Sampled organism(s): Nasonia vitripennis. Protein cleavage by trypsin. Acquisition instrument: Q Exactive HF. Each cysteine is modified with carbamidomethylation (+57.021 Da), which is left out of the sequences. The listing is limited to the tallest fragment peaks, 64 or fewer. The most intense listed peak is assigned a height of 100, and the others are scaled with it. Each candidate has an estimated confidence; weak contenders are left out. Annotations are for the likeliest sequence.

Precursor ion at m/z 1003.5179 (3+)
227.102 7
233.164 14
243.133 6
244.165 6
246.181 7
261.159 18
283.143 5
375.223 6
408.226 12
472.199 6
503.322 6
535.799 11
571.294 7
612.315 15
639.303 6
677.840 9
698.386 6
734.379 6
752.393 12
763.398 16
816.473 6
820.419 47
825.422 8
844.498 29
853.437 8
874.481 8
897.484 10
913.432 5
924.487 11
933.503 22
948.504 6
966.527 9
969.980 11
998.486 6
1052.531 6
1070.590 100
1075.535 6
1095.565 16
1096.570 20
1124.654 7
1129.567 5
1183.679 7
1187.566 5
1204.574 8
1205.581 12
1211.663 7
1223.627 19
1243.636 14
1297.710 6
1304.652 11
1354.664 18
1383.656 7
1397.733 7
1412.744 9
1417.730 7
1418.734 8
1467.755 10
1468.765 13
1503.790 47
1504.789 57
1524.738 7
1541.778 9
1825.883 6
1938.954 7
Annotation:
246.181,y2 +VK
375.223,y3 +E
503.322,y4 +K
844.498,y7 +PML
1070.590,y9 +PE
535.799,y9(2+)
1183.679,y10 +L
1297.710,y11 +N
1412.744,y12 +D
1541.778,y13 +E
639.303,b6
752.393,b7 +L
853.437,b8 +T
966.527,b9 +L
1095.565,b10 +E
1223.627,b11 +Q
612.315,b11(2+)
1354.664,b12 +M
677.840,b12(2+)
1467.755,b13 +L
734.379,b13(2+)
1825.883,b16 +EDN
913.432,b16(2+)
1938.954,b17 +L
969.980,b17(2+)
1524.738,y13-17
948.504,b9-18
227.102,int(PE)
243.133,int(LE)
698.386,int(PMLKEV)
1096.570,b10 isotope
1468.765,b13 isotope
What it could be: {"TTGLEHLTLEQMLEDNLPEPMLKEVK": 0.99}
Mods: none
Precursor error: +2.4 ppm
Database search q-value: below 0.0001
Measured neutral mass: 3007.532 Da
Stretches of unproven order: T1-H6, P18-E19, P20-L22, V25-K26